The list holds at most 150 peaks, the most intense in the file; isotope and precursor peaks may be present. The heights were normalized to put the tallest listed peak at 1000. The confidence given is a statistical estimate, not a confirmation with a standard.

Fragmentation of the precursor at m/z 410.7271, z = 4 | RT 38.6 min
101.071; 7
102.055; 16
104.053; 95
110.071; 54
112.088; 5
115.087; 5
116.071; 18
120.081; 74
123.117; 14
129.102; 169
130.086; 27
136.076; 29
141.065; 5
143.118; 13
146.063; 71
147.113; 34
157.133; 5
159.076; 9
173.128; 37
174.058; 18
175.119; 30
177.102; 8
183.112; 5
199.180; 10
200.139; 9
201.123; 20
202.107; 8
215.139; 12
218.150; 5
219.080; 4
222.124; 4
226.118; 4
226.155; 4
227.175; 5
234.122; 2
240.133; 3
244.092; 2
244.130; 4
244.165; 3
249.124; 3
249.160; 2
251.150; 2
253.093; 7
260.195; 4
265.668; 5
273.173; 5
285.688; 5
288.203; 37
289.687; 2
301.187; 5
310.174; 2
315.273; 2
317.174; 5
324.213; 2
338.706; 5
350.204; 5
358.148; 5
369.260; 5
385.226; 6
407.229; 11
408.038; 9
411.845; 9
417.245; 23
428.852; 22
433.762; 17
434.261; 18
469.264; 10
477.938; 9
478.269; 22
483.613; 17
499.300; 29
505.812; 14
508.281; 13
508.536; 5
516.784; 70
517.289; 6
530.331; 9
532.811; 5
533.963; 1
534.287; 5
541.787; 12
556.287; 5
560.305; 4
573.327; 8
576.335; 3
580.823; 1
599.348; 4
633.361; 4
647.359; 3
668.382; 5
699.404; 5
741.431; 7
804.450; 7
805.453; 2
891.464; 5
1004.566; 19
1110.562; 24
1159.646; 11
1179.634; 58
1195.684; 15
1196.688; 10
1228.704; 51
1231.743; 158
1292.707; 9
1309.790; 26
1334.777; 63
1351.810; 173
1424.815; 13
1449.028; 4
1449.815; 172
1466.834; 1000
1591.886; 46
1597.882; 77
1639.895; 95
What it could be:
1) (+42.01)-MDMKRRIHLELR, 99%
Chemical formula: C69H122N24O18S2; Matched intensity: 56%; Cleavages seen: 6 of 11
Peak labels:
mz,ion
102.055,imm(E)
104.053,imm(M)
110.071,imm(H)
112.088,imm(R-NH3)
146.063,a(1)
174.058,b(1)
175.119,y(1)
251.150,int. IH
265.668,y(4)++
288.203,y(2)
338.706,y(10)++++
417.245,y(3)
530.331,y(4)
1110.562,b(8)
1334.777,y(10)-NH3
1351.810,y(10)
1449.815,y(11)-NH3
1466.834,y(11)
1639.895,p

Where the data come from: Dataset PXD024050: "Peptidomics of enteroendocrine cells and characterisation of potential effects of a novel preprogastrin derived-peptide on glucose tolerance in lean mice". The specimen is from Mus musculus. No protease digestion was performed before the peptides were measured. Acquisition instrument: Q Exactive.